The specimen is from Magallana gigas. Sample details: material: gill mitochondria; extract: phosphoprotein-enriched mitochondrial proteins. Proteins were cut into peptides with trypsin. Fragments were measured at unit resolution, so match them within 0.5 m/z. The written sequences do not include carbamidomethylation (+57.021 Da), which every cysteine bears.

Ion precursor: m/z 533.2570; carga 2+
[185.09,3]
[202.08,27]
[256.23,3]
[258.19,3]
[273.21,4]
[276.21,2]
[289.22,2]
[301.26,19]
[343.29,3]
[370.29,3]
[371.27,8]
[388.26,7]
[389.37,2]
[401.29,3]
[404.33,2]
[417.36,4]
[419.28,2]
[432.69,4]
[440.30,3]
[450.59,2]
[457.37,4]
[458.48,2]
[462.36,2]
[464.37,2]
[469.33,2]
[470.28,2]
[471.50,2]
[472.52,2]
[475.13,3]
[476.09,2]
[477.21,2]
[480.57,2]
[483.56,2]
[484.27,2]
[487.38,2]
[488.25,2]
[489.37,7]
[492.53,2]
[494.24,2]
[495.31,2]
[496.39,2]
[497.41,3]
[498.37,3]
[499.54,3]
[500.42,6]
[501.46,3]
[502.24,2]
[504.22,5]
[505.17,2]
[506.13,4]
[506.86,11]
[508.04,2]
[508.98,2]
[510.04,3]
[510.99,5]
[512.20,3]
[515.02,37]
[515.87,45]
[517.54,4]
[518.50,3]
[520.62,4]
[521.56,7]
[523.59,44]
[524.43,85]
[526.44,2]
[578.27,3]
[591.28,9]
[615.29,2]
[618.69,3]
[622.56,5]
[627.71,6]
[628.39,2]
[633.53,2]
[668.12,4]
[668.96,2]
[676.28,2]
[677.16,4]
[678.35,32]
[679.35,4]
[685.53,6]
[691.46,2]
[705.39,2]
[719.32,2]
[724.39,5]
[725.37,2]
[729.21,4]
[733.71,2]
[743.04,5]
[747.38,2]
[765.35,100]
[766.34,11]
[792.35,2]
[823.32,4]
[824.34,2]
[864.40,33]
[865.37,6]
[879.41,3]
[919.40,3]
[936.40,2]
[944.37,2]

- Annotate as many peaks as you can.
  y2 = 276.21, y4 = 504.22, y5 = 591.28, y6 = 678.35, y7 = 765.35, y8 = 864.40, b2 = 202.08, b3 = 301.26, b4 = 388.26, b5 = 475.13, b9 = 919.40, y7-H2O = 747.38, b2-NH3 = 185.09, a3 = 273.21, precursor-H2O++ = 524.43, y4 13C = 505.17, y6 13C = 679.35, y7 13C = 766.34, y8 13C = 865.37

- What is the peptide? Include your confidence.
  - SNVSSSDIEK (confidence 99%)

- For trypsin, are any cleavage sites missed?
  It has none.

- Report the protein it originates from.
  Heat shock 70 kDa protein 14 (A0A8W8LSA9), residues 322 to 331; number of other genes with the same peptide: 2.

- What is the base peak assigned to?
  The ion y7 gives the peak at m/z 765.35; it corresponds to the last 7 residues (SSSDIEK), charge 1+.